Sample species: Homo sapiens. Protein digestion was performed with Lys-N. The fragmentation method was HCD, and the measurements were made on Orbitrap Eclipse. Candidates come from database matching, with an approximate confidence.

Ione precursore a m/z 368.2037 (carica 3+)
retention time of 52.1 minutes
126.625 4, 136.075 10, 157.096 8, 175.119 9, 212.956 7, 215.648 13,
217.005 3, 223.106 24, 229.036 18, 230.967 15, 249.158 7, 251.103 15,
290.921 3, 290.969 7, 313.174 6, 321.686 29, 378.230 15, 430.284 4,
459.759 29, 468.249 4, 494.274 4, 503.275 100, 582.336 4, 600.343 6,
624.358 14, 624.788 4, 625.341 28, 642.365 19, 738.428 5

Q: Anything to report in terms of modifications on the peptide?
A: Modifications to report: none.

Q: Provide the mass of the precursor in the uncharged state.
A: Neutral mass: 1101.589 Da; formula: (m/z − 1.00728) × 3.

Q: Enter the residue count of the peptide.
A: Length: 9 residues.

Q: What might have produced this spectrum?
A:
- PSYIPDRVR (confidence 99%)

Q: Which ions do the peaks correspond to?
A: 136.075 imm. Y, 157.096 a2, 175.119 y1, 215.648 y3++, 223.106 int SY-CO, 251.103 int SY, 313.174 y5-NH3++, 321.686 y5++, 378.230 y6++, 430.284 y3, 459.759 y7++, 494.274 y8-H2O++, 503.275 y8++, 624.358 y5-H2O, 625.341 y5-NH3, 642.365 y5, 738.428 y6-NH3

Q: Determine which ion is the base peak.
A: Peak at m/z 503.275, assigned y8++: the last 8 residues (SYIPDRVR), charge 2+.

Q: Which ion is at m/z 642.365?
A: The signal at m/z 642.365 corresponds to y5, namely the last 5 residues (PDRVR), charge 1+.